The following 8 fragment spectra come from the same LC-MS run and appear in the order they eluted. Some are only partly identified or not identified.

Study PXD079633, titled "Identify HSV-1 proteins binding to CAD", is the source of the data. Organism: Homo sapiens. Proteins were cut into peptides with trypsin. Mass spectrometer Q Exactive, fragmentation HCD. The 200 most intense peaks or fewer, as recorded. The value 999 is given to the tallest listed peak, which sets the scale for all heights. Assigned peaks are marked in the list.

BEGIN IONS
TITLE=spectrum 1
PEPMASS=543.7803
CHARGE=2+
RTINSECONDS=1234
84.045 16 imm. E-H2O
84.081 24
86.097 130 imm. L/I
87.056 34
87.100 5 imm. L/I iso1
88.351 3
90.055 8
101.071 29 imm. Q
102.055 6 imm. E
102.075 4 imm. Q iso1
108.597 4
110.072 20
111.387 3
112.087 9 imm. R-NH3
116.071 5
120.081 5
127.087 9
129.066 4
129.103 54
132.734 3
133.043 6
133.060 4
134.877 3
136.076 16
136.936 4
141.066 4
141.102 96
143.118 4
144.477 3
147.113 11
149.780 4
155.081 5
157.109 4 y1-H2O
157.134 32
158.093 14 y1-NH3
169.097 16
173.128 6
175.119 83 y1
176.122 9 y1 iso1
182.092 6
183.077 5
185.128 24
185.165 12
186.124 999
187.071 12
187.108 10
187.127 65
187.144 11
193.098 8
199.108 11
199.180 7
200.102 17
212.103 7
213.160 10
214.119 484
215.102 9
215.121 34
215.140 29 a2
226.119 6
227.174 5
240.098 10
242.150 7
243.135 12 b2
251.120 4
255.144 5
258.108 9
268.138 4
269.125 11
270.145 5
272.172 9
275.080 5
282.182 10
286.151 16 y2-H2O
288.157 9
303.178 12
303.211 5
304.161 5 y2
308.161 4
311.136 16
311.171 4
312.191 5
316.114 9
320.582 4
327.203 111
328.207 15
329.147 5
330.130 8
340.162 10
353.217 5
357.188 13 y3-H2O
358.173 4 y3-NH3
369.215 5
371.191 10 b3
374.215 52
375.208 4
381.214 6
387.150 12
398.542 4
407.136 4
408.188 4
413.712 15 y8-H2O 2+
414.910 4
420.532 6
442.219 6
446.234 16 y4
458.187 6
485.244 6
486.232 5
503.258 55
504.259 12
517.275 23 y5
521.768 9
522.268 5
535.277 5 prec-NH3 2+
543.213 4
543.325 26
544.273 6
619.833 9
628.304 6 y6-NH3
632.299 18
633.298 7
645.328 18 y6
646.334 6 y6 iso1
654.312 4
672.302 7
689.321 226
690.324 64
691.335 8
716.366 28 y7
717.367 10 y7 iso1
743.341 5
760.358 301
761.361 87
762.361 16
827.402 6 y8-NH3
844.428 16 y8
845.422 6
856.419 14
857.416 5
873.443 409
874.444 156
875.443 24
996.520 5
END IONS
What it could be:
#1 LEQAQAAAER (90%)
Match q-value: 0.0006; From protein: Multifunctional protein CAD (CAD, P27708)

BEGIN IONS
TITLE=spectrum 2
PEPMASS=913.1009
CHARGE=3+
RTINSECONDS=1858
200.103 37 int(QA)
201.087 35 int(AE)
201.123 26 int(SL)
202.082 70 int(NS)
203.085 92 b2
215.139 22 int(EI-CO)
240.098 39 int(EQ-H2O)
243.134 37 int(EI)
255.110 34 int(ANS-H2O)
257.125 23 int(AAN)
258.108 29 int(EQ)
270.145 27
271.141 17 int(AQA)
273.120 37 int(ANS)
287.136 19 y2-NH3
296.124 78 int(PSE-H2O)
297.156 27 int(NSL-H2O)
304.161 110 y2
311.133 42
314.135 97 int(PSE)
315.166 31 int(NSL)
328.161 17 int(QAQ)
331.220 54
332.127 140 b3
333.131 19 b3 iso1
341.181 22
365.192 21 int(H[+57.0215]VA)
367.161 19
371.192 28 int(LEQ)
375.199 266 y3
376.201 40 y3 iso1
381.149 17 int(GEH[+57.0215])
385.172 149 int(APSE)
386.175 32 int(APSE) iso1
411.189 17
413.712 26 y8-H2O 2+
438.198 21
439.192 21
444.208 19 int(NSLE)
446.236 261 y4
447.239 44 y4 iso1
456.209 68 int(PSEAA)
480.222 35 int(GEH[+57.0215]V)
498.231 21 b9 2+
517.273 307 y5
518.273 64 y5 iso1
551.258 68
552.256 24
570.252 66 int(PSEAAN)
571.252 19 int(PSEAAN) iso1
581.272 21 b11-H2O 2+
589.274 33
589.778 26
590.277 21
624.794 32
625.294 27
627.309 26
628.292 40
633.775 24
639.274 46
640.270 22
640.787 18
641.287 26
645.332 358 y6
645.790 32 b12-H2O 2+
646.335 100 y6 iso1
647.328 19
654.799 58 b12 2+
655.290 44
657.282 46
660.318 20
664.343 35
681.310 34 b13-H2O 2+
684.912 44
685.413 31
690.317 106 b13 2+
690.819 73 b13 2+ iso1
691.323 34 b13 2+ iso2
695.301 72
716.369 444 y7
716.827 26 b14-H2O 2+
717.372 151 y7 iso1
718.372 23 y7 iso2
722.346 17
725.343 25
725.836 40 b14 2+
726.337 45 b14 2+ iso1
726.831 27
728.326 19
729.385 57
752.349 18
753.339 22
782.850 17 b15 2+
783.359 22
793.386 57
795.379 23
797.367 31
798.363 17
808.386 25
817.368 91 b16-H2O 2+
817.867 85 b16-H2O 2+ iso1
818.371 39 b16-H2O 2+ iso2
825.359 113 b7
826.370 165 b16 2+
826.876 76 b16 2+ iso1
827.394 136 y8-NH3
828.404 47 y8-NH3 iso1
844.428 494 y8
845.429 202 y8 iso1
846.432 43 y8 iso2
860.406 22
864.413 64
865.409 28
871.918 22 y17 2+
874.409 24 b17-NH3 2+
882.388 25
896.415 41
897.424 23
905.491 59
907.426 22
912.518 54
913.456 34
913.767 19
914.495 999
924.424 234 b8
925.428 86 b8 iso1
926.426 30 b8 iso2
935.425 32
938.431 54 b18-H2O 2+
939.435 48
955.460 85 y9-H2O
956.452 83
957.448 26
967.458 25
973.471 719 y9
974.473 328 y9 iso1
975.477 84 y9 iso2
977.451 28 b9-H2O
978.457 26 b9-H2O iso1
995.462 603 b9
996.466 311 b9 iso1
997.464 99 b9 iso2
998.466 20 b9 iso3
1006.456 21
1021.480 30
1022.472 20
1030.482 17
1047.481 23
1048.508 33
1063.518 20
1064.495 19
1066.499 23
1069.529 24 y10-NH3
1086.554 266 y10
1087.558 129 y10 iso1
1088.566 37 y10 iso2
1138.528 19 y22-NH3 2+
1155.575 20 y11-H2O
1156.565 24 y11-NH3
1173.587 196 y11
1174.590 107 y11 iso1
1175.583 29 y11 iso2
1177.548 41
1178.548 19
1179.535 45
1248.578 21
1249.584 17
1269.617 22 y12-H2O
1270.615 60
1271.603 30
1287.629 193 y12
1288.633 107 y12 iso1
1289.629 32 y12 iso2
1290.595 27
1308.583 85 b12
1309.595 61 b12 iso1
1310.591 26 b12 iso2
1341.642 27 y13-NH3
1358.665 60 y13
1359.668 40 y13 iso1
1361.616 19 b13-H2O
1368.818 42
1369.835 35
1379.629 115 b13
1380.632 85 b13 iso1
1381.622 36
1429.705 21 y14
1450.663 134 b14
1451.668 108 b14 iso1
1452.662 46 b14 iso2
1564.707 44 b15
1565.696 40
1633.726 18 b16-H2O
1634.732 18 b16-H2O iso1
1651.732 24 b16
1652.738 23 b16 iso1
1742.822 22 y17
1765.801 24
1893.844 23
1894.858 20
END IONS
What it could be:
#1 MAEIGEH[+57.0215]VAPSEAANSLEQAQAAAER (55%)
#2 MAEIGE[+57.0215]HVAPSEAANSLEQAQAAAER (15%)
The site of the modification is ambiguous.

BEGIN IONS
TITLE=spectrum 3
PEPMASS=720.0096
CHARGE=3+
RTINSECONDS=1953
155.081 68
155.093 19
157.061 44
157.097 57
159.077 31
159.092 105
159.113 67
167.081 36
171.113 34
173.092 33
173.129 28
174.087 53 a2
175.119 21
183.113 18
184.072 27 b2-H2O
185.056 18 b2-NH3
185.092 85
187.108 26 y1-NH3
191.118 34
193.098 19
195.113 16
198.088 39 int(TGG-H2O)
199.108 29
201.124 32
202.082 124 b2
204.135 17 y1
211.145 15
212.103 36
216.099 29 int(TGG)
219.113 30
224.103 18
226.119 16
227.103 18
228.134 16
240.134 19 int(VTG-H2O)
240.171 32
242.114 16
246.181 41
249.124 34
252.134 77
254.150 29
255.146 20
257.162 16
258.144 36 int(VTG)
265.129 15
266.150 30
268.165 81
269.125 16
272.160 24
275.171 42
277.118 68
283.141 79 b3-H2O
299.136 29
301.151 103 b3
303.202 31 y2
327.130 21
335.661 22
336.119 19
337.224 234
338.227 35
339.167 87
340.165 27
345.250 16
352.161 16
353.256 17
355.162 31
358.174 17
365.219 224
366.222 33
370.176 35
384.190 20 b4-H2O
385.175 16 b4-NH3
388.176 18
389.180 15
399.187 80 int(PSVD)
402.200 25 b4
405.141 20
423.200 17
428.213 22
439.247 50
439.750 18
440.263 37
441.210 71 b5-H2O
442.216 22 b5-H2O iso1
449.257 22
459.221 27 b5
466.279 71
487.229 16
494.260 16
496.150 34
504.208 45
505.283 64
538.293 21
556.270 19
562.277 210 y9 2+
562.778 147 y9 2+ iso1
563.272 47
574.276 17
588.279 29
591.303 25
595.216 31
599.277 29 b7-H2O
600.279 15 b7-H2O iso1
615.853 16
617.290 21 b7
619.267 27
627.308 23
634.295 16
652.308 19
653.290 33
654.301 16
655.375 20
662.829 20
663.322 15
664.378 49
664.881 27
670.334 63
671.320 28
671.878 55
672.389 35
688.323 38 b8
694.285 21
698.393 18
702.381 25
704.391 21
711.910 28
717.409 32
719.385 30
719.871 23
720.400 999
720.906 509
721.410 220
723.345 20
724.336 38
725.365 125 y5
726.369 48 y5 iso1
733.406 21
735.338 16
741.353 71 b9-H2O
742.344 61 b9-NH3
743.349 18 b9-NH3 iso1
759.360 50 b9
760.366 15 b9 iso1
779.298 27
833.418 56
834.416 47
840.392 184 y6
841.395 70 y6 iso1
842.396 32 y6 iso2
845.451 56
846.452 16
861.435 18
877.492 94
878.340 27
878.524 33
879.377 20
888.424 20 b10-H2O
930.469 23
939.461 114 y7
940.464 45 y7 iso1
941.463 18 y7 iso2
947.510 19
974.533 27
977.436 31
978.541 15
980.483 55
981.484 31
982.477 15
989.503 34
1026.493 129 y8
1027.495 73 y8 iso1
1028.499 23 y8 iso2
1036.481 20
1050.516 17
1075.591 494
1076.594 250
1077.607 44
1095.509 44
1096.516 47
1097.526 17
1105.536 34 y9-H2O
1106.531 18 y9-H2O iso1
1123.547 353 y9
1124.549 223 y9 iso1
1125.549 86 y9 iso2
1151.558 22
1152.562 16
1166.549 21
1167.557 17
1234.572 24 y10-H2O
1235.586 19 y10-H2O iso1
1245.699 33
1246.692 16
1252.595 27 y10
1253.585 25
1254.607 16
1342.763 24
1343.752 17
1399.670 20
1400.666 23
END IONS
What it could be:
#1 NSVTGGTAAFEPSVDYC[+57.0215]VVK[+57.0215] (50%)
#2 NSVTGGTAAFEPSVD[+57.0215]YC[+57.0215]VVK (10%)
The site of the modification is ambiguous.

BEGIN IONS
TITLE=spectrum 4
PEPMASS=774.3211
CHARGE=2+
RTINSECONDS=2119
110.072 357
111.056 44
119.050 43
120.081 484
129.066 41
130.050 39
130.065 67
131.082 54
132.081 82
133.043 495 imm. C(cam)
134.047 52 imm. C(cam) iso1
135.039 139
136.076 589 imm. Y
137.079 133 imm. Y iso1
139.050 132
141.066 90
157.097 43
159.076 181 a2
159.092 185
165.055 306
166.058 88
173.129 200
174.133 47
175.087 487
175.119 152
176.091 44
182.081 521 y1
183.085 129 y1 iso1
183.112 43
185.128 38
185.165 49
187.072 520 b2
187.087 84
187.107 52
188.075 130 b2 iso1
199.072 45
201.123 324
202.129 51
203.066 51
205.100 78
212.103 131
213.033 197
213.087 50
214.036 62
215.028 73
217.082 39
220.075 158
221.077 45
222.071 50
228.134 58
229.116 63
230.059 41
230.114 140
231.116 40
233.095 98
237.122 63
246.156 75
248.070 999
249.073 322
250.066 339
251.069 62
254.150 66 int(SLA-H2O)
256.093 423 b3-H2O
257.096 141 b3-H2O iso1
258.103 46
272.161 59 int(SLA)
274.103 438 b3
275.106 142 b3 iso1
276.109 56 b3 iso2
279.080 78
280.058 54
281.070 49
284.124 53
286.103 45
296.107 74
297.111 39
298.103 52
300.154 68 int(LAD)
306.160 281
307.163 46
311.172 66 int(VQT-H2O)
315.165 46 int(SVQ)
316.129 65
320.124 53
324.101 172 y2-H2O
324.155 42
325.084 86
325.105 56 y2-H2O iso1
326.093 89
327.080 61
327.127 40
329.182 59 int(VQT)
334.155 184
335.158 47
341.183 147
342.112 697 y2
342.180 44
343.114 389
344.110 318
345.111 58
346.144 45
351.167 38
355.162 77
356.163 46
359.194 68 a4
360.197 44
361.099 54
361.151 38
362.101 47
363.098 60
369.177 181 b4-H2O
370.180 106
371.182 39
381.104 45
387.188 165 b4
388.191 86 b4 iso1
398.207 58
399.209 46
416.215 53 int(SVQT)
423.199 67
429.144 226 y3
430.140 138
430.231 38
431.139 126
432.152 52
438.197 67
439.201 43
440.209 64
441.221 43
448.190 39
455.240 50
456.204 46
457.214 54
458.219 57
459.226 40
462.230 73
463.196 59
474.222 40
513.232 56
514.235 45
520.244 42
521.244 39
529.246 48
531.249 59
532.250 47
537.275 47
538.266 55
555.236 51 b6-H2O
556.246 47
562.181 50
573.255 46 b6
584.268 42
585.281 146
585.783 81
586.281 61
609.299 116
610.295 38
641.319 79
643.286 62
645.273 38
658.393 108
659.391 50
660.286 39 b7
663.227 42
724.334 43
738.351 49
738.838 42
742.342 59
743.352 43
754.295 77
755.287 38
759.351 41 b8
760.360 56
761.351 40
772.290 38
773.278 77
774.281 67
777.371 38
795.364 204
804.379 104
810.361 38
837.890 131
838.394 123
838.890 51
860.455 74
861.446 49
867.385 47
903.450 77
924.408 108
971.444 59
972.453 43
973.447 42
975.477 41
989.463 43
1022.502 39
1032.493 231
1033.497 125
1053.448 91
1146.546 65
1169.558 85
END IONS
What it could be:
#1 GESLADSVQTMSC[+57.0215]Y (99%)
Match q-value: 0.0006; From protein: Multifunctional protein CAD (CAD, P27708)

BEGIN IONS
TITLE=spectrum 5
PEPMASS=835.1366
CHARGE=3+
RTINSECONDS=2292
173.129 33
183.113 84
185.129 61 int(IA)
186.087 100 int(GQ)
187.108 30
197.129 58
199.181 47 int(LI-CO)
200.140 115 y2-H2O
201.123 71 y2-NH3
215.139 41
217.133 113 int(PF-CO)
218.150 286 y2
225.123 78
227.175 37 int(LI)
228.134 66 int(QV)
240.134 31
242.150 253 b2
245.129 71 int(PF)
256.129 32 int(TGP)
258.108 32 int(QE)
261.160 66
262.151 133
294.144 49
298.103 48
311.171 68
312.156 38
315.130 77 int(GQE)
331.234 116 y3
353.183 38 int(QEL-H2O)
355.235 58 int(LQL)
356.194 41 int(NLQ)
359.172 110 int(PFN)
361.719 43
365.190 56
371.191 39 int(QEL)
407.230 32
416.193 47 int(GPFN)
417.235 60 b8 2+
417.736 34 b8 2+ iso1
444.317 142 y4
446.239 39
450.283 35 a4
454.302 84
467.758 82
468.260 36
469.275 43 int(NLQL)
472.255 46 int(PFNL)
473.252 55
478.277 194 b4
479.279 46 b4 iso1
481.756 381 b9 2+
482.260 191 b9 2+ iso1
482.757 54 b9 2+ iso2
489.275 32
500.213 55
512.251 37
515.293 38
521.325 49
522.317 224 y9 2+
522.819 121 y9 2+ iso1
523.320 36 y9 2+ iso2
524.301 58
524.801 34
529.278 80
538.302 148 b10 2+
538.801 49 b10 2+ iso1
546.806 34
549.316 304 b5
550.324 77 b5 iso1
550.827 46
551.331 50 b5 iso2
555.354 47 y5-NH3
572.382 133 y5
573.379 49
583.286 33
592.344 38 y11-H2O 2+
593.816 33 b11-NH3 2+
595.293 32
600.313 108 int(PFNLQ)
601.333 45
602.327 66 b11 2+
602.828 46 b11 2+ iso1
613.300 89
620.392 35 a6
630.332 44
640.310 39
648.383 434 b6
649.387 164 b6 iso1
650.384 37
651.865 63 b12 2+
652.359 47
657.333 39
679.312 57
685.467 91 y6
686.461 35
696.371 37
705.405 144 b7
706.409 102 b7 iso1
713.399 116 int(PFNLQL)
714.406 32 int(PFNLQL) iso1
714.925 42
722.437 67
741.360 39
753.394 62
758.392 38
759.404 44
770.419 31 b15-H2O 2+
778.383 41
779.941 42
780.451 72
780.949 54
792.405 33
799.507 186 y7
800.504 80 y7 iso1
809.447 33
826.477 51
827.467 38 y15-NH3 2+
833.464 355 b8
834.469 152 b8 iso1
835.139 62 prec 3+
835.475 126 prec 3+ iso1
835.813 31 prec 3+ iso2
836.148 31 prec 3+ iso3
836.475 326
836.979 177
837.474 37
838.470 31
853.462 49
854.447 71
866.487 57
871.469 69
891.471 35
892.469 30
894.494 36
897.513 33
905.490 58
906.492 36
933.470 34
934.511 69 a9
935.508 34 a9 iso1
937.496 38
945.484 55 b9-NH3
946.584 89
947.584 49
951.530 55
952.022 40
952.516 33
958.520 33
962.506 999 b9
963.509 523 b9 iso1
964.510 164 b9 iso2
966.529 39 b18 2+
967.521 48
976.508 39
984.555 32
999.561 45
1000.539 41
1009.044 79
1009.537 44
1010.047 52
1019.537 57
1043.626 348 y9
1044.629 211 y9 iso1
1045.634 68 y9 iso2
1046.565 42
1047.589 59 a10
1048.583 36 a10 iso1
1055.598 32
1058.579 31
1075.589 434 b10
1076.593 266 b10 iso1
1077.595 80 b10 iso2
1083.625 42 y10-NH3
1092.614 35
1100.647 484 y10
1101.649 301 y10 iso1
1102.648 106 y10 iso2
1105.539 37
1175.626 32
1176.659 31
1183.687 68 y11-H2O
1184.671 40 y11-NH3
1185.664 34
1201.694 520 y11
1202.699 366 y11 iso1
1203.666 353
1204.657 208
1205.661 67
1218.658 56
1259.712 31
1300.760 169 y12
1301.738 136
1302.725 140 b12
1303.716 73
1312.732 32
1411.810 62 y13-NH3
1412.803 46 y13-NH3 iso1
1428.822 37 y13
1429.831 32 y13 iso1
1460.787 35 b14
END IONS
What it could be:
#1 [+57.0215]-AIVHAVGQELQVTGPFNLQLIAK (45%)
#2 AIVH[+57.0215]AVGQELQVTGPFNLQLIAK (20%)
The site of the modification is ambiguous.

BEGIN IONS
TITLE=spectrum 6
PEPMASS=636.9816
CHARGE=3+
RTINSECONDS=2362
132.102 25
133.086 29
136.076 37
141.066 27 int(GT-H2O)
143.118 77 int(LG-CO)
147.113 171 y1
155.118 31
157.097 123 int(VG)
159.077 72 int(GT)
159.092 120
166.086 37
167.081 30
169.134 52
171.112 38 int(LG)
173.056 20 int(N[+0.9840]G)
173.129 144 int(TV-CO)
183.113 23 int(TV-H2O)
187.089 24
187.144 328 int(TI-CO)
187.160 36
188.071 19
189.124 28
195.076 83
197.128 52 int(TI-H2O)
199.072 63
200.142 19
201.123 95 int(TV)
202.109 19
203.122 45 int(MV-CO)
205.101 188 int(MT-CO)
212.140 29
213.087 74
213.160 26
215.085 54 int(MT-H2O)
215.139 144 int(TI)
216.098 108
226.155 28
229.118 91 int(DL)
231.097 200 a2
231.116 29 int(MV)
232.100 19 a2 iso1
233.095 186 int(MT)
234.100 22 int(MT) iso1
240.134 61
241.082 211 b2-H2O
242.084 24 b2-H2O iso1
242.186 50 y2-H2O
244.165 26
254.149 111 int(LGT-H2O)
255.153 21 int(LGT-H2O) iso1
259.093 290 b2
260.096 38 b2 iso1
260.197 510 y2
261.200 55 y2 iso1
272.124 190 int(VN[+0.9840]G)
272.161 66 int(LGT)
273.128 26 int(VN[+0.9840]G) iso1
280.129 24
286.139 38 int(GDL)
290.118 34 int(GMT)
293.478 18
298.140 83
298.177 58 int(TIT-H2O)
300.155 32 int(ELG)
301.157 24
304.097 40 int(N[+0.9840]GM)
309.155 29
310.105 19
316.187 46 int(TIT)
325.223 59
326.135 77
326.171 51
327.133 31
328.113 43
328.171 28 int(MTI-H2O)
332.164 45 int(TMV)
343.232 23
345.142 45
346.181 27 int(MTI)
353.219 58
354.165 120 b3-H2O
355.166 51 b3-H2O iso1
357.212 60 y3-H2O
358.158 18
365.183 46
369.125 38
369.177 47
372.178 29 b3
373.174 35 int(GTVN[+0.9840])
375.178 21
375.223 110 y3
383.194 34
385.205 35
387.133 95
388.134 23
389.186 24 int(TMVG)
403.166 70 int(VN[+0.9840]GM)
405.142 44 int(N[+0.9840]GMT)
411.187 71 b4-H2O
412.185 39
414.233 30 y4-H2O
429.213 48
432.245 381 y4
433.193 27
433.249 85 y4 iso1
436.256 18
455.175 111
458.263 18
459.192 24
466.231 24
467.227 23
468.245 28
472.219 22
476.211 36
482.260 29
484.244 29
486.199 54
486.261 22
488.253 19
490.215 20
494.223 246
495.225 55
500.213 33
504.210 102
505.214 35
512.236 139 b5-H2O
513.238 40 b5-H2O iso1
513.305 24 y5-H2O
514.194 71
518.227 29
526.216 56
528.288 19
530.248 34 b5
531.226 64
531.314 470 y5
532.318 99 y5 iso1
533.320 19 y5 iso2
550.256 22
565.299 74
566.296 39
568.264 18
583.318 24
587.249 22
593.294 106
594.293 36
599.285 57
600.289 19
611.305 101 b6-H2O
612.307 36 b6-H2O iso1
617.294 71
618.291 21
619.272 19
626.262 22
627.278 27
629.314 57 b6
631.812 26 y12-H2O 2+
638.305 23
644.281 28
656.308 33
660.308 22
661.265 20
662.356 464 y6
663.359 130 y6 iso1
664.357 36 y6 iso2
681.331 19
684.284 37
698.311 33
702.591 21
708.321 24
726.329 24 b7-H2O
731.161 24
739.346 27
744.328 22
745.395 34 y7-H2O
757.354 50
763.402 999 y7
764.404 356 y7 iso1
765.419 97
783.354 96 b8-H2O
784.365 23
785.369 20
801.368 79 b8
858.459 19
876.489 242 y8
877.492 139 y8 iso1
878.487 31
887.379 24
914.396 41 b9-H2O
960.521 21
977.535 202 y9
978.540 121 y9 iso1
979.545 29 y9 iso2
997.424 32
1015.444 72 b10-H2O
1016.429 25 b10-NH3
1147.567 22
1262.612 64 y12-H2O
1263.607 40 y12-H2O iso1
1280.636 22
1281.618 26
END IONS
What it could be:
#1 EELGTVN[+0.9840]GMTITMVGDLK (98%)
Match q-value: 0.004; From protein: Multifunctional protein CAD (CAD, P27708)

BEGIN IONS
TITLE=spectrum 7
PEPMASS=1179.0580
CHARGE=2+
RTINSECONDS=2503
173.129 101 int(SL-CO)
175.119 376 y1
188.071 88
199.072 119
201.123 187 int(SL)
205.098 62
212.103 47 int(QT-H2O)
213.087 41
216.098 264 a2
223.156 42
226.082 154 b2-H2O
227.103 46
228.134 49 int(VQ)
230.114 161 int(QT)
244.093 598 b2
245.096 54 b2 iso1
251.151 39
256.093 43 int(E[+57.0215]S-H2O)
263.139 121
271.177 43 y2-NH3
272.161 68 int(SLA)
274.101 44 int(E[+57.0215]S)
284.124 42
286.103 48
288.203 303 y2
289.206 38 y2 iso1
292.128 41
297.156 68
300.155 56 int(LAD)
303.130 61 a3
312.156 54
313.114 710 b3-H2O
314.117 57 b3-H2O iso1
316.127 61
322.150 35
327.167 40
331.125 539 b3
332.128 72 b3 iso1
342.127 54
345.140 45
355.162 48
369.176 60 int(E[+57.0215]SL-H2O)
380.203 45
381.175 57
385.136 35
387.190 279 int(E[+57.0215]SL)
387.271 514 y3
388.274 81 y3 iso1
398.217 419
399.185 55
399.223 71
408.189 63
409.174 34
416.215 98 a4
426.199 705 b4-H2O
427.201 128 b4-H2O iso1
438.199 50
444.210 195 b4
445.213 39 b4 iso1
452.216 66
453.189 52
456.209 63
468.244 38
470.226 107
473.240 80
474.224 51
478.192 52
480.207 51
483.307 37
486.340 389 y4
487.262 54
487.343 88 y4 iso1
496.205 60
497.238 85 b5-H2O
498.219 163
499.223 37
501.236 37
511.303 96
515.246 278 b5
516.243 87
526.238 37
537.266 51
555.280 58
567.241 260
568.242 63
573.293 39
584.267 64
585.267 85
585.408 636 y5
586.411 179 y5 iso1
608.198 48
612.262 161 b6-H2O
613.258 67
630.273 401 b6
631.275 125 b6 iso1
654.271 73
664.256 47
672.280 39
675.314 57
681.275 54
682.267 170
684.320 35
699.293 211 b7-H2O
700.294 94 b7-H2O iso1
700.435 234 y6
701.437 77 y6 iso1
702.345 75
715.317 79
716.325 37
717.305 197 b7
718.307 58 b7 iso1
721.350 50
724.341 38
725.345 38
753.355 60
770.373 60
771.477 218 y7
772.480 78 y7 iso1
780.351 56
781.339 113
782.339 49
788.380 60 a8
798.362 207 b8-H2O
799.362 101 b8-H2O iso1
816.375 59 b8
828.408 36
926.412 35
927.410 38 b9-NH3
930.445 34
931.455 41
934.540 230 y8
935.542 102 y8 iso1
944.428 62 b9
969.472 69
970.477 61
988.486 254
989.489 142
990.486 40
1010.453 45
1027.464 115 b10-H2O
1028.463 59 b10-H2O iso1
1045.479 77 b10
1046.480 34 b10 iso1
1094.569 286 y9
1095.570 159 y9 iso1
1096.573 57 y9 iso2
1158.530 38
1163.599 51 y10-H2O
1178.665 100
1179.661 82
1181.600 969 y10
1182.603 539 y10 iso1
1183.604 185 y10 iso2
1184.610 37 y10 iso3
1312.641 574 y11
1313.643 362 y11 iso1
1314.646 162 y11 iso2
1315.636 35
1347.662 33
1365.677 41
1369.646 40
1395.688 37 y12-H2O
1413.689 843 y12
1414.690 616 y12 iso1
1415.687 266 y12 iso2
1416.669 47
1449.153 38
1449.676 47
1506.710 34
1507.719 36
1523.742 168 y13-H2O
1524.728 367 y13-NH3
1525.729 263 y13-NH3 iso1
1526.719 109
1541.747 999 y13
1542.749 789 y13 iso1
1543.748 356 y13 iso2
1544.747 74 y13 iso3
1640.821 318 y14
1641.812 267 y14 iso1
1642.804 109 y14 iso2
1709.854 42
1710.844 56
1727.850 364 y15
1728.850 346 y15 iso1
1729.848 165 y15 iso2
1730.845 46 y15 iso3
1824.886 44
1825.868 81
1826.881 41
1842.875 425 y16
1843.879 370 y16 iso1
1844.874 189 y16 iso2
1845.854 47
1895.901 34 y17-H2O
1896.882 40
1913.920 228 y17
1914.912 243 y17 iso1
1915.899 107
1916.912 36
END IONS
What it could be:
#1 GE[+57.0215]SLADSVQTMSC[+57.0215]YADVVVLR (40%)
#2 [+57.0215]-GESLADSVQTMSC[+57.0215]YADVVVLR (25%)
The site of the modification is ambiguous.

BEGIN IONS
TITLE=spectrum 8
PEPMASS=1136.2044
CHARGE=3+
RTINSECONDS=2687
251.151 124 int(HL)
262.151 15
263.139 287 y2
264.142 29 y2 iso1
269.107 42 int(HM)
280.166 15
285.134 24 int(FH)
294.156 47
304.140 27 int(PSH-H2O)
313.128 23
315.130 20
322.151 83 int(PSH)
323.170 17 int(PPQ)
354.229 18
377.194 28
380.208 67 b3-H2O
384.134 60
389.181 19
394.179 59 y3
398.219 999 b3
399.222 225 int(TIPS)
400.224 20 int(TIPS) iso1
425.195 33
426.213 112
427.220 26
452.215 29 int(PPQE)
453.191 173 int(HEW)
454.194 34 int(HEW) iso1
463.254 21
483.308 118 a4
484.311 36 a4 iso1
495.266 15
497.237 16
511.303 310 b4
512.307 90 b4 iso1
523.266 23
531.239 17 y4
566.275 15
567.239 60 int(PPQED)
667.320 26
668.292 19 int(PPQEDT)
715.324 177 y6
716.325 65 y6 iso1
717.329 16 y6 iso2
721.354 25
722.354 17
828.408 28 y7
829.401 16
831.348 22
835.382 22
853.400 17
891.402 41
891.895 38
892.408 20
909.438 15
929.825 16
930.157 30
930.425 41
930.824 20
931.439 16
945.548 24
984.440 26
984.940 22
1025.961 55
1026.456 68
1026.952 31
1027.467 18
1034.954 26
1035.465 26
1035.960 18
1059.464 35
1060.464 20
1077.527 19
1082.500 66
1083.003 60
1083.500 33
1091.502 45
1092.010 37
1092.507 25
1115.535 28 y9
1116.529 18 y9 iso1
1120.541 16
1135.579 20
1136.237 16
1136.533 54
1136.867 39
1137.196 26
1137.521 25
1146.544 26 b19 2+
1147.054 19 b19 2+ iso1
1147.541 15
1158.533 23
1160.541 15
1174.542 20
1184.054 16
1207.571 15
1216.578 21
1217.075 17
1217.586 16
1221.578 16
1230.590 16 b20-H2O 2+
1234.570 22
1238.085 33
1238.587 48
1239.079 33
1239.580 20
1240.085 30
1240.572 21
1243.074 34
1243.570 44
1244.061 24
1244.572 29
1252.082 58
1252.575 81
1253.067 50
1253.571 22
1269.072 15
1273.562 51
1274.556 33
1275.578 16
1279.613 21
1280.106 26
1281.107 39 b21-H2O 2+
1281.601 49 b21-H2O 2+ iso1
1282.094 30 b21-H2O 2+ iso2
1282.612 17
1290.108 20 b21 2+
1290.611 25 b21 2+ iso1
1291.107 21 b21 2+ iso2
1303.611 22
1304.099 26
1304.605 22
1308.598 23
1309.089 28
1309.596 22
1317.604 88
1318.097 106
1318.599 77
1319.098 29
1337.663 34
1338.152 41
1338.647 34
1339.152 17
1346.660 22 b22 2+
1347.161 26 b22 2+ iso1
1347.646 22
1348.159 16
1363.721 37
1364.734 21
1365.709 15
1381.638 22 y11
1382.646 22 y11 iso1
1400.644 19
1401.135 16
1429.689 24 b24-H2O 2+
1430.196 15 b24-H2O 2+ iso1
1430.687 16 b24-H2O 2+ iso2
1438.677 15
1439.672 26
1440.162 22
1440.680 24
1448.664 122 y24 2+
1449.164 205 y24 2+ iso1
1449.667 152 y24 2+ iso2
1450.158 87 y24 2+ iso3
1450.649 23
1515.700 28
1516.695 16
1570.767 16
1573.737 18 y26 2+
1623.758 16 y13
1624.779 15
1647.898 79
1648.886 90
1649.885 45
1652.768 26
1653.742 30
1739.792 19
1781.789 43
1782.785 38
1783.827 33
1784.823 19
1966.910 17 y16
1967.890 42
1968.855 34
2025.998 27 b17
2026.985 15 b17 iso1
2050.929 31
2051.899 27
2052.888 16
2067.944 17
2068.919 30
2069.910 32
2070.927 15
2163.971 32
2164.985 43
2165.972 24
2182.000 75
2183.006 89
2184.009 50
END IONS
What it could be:
#1 IFHLPPQEDTYVEVDLEHEWTIPSHMPF (90%)
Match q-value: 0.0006; From protein: Multifunctional protein CAD (CAD, P27708)